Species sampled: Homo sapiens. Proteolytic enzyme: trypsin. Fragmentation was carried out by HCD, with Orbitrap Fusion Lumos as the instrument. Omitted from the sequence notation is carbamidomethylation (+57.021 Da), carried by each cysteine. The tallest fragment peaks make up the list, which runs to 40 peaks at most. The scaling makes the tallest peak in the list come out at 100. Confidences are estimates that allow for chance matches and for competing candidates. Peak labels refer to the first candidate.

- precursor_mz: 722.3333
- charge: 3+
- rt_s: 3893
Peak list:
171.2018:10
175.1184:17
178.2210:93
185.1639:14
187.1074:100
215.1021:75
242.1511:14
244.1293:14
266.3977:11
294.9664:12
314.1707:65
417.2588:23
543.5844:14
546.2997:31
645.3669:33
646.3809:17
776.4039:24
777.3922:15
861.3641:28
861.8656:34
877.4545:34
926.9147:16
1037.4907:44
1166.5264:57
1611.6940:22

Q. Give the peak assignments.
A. y1 (175.1184); y2 (417.2588); y3 (546.2997); y4 (645.3669); y5 (776.4039); y6 (877.4545); y7 (1037.4907); y8 (1166.5264); b2 (215.1021); b3 (314.1707); y13-NH3++ (861.3641); a2 (187.1074); internal IQ (242.1511); y13-NH3++ iso1 (861.8656)

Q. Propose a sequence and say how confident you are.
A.
* DVVIQDDDVECTMVEK(gg)R: 0.99

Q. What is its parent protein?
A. Protein kinase C alpha type (PRKCA, P17252), residues 373 to 389 (other genes whose proteins hold it: 1).

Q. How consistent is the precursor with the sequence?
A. The theoretical value, m/z 722.3332, yields a relative error of +0.2 ppm.